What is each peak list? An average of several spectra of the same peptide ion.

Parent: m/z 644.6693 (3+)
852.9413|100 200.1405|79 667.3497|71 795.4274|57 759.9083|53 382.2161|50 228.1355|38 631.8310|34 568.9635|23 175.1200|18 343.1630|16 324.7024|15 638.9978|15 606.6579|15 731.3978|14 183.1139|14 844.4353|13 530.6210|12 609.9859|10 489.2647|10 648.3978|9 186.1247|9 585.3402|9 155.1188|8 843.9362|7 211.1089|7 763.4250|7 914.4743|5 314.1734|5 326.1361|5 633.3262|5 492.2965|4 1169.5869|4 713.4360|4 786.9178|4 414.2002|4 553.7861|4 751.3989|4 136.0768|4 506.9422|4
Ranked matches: {"NLDAGKAGVEVDDRGFIR": "99%"}
Modified residues: none; Calculated mass: 1930.9861 Da; Share of listed intensity explained: 91%; Bonds covered: 13 of 17; Protein match: Dihydrolipoyl dehydrogenase (lpdA, P0A9P0); Protein positions: 279-296; Organism: Escherichia coli; Residues whose order the peaks leave open: G8-V9, V11-D12, G15-I17
What each peak is: 175.1200 [y1+ +R] | 492.2965 [y4+ +GFI] | 648.3978 [y5+ +R] | 324.7024 [y5++] | 763.4250 [y6+ +D] | 382.2161 [y6++] | 489.2647 [y8++ +VD] | 553.7861 [y9++ +E] | 631.8310 [y11++ +GV] | 667.3497 [y12++ +A] | 731.3978 [y13++ +K] | 759.9083 [y14++ +G] | 795.4274 [y15++ +A] | 530.6210 [y15+++] | 852.9413 [y16++ +D] | 568.9635 [y16+++] | 606.6579 [y17+++ +L] | 228.1355 [b2+ +NL] | 343.1630 [b3+ +D] | 414.2002 [b4+ +A] | 1169.5869 [b12+] | 751.3989 [y14-NH3++] | 786.9178 [y15-NH3++] | 843.9362 [y16-H2O++] | 844.4353 [y16-NH3++] | 211.1089 [b2-NH3+] | 326.1361 [b3-NH3+] | 200.1405 [a2+] | 638.9978 [p-NH3+++] | 186.1247 [internal GK]

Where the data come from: The analysed material came from Escherichia coli. The data were collected using HCD fragmentation.